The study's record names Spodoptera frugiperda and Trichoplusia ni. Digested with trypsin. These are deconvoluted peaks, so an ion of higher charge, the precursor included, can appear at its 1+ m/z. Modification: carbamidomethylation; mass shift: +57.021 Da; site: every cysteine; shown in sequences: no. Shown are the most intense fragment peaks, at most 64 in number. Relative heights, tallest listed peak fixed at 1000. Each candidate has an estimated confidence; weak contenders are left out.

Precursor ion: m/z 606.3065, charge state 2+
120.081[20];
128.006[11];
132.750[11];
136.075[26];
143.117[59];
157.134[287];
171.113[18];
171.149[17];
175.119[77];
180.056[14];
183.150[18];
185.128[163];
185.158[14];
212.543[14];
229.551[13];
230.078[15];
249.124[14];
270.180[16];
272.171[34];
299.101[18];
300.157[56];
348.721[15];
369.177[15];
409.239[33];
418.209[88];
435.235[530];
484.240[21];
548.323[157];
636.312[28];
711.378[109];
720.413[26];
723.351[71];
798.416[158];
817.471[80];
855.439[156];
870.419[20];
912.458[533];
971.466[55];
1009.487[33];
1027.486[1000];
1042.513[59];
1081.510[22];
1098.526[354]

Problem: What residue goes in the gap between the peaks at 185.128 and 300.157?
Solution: gap=115.029; residue=aspartate (D); residue mass=115.027

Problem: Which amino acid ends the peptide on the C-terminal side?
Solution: R, that is, arginine.

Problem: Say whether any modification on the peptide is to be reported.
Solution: No modification to report.

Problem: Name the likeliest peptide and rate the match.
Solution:
#1 LADGGSYIPYR, 0.99

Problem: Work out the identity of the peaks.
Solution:
  136.075 Imm-Y
  157.134 a(2)
  175.119 y(1)
  185.128 b(2)
  230.078 internal-DGG
  300.157 b(3)
  418.209 y(3)-NH3
  435.235 y(3)
  548.323 y(4)
  711.378 y(5)
  798.416 y(6)
  855.439 y(7)
  912.458 y(8)
  1009.487 y(9)-H2O
  1027.486 y(9)
  1081.510 y(10)-NH3
  1098.526 y(10)

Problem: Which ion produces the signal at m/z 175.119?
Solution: The ion y(1) gives the peak at m/z 175.119; it corresponds to the last residue (R), charge 1+.

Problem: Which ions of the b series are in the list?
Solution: b2 and b3.

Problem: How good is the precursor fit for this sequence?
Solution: The mass error is +0.2 ppm, as the calculated m/z is 606.3064.

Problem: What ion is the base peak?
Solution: That peak, m/z 1027.486, is y(9): the last 9 residues (DGGSYIPYR), charge 1+.